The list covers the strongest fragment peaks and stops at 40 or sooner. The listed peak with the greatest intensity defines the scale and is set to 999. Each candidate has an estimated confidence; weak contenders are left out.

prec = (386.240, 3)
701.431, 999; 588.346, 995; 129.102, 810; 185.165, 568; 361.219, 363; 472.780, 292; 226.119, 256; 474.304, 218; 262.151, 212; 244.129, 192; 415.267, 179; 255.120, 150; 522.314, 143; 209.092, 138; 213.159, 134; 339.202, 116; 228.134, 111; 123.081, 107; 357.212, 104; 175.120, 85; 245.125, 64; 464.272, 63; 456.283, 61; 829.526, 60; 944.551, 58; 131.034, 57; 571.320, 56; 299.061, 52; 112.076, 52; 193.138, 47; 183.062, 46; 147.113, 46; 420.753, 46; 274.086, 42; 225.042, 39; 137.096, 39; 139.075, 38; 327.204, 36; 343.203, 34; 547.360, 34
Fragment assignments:
ion	m/z
y1	175.120
a2	185.165
b2	213.159
LN internal	228.134
DK internal	244.129
y2-17	245.125
y2	262.151
NLV internal	327.204
DKL internal	357.212
y3	361.219
y7^2+	415.267
b4	456.283
y8^2+	472.780
y4	474.304
y9^2+	522.314
y5-17	571.320
y5	588.346
y6	701.431
y7	829.526
y8	944.551
Potential peptides:
1) LVDKLNLVSR 99%
Modifications: none
Chemical formula: C51H93N15O15
From protein: ABC-type transport system, multidrug-family ATP-binding/permease (CD630_22110, Q186A1)

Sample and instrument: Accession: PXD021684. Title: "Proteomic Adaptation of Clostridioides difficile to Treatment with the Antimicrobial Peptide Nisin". Biological source: Clostridioides difficile 630. Conditions of this sample: strain: 630Δerm; genotype: wild type; material: cells; medium: brain heart infusion; treatment: none (control, before nisin); time: 0 min; extract: membrane fraction; method: Q Exactive, top10 DDA. The proteins were cleaved with trypsin. Spectra were acquired by HCD fragmentation.